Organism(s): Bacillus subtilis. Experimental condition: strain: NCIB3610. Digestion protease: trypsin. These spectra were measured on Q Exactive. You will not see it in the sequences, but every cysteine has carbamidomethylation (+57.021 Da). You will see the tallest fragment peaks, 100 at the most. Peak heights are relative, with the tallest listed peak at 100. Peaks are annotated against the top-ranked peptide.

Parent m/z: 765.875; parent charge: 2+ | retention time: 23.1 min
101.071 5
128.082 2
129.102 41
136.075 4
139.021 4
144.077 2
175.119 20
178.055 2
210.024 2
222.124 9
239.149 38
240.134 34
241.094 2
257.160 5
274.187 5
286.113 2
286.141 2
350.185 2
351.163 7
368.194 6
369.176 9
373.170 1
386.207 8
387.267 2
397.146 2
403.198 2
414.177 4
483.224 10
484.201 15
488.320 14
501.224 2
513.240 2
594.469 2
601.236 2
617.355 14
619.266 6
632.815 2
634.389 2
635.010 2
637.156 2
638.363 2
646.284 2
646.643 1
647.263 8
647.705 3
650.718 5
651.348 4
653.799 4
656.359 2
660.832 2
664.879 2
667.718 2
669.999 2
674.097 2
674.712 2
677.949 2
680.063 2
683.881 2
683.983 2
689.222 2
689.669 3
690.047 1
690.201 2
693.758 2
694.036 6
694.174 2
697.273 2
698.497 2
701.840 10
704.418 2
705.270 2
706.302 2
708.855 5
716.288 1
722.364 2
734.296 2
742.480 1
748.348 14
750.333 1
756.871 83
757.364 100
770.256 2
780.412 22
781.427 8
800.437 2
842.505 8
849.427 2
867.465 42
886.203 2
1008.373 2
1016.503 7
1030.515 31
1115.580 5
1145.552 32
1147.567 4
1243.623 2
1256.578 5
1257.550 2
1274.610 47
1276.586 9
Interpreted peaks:
ion	m/z
y1 +R	175.119
y2 +V	274.187
y3 +I	387.267
y4 +T	488.320
y5 +E	617.355
y6 +Y	780.412
y7 +S	867.465
y8 +Y	1030.515
y9 +D	1145.552
y10 +E	1274.610
y11++ +K	701.840
b2 +QK	257.160
b3 +E	386.207
b4 +D	501.224
b10	1257.550
y10-H2O	1256.578
b2-H2O	239.149
b2-NH3	240.134
b3-H2O	368.194
b3-NH3	369.176
b4-H2O	483.224
b4-NH3	484.201
b5-H2O	646.284
b5-NH3	647.263
b6-NH3	734.296
a1	101.071
precursor-H2O++	756.871
precursor-NH3++	757.364
internal-KED	373.170
Imm-Y	136.075
Interpretation: QKEDYSYETIVR
Est. probability: 99%
Monoisotopic mass: 1529.7362 Da | Explained intensity: 70% | Organism: Bacillus subtilis | Order taken from the database: none